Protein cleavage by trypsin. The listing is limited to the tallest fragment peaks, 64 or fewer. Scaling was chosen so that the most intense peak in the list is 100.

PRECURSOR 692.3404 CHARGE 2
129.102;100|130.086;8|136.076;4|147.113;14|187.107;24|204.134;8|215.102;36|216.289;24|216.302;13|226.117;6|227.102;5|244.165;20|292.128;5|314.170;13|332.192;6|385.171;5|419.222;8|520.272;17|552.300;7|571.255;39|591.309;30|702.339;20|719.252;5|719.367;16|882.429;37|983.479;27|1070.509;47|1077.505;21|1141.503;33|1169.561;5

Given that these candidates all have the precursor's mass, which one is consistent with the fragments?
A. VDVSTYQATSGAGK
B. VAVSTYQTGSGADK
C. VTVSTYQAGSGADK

It is A, VDVSTYQATSGAGK.

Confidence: very strong
Peak assignments:
129.10 → y1-H2O
1070.51 → y11
882.43 → y9
215.10 → b2
591.31 → y7
983.48 → y10
187.11 → a2
702.34 → y8-NH3
520.27 → y6
719.37 → y8
147.11 → y1
314.17 → b3
130.09 → y1-NH3
419.22 → y5
204.13 → y2
332.19 → y4
292.13 → int(YQ)
136.08 → Imm-Y